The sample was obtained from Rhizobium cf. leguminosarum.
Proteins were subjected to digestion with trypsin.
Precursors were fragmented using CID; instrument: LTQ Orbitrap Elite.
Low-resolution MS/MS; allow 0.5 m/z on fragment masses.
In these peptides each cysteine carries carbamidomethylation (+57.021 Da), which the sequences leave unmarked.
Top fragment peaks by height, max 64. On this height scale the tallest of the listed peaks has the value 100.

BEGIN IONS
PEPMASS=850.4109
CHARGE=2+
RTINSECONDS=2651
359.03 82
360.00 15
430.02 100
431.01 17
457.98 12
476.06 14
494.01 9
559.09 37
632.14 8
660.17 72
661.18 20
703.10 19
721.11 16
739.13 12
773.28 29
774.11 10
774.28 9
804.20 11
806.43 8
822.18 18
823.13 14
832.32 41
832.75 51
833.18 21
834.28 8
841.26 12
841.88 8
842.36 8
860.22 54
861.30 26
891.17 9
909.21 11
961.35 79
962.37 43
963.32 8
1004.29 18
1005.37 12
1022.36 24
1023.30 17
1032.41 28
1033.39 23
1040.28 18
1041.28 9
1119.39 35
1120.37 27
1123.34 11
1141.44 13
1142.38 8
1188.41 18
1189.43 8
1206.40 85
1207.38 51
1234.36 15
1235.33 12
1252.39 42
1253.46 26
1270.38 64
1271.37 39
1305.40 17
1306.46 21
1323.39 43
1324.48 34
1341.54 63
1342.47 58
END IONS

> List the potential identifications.
GSYSVSSATSLTEAPSR
Conf.: 99%

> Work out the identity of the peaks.
y3 359.03 | y3 isotope 360.00 | y4 430.02 | y4 isotope 431.01 | b5-H2O 476.06 | b5 494.01 | y5 559.09 | y6 660.17 | y6 isotope 661.18 | b8-H2O 721.11 | b8 739.13 | y7 773.28 | y7 isotope 774.11 | b9-H2O 822.18 | parent-H2O 2+ 841.26 | y8 860.22 | y8 isotope 861.30 | b10-H2O 909.21 | y9 961.35 | y9 isotope 962.37 | b11-H2O 1022.36 | b11-H2O isotope 1023.30 | y10 1032.41 | y10 isotope 1033.39 | b11 1040.28 | b11 isotope 1041.28 | y11 1119.39 | y11 isotope 1120.37 | b12-H2O 1123.34 | b12 1141.44 | b12 isotope 1142.38 | y12-H2O 1188.41 | y12 1206.40 | y12 isotope 1207.38 | b13-H2O 1252.39 | b13-H2O isotope 1253.46 | b13 1270.38 | b13 isotope 1271.37 | y13 1305.40 | b14-H2O 1323.39 | b14-H2O isotope 1324.48 | b14 1341.54 | b14 isotope 1342.47

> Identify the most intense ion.
m/z 430.02: y4, the last 4 residues (APSR), charge 1+.